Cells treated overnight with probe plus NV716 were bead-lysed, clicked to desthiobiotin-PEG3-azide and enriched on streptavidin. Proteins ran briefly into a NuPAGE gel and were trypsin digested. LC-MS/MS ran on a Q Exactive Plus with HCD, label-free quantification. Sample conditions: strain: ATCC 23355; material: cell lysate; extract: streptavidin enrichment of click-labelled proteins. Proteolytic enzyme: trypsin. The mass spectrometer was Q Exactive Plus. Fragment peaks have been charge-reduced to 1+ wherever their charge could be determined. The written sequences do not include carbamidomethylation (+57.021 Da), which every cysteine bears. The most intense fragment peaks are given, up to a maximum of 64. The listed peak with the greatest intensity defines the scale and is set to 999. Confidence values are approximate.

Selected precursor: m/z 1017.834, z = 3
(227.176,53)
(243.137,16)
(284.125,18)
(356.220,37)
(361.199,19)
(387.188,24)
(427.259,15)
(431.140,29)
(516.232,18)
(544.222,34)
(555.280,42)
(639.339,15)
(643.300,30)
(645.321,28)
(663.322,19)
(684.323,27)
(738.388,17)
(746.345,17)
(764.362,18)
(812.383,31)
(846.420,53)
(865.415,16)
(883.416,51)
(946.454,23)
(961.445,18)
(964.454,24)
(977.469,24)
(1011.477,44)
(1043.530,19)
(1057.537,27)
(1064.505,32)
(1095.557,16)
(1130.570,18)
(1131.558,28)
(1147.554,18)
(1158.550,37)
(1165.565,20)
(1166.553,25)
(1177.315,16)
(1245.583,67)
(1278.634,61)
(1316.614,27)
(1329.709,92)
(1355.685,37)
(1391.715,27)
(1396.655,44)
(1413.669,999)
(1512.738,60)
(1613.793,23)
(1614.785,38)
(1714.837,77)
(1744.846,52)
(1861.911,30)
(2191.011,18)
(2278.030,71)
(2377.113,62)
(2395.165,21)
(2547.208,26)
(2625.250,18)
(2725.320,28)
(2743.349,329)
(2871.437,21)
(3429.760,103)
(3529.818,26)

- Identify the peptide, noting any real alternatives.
  LIEATETGLDFFTTVPASFQAQEGHWR, probability 99%

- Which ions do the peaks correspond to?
  1413.669  y12
1714.837  y15
1245.583  y10
1512.738  y13
227.176  b2
883.416  y7
1396.655  y12-NH3
1011.477  y8
555.280  y4
1614.785  y14 13C
356.220  b3
1158.550  y9
812.383  y6
1861.911  y16
1316.614  y11
684.323  y5
387.188  int TGLD
1613.793  y14
2395.165  y21
361.199  y2
1043.530  b10
1147.554  y20++
2625.250  y23
243.137  int IE
865.415  y7-H2O
639.339  b6-H2O
427.259  b4

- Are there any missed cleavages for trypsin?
  None were missed.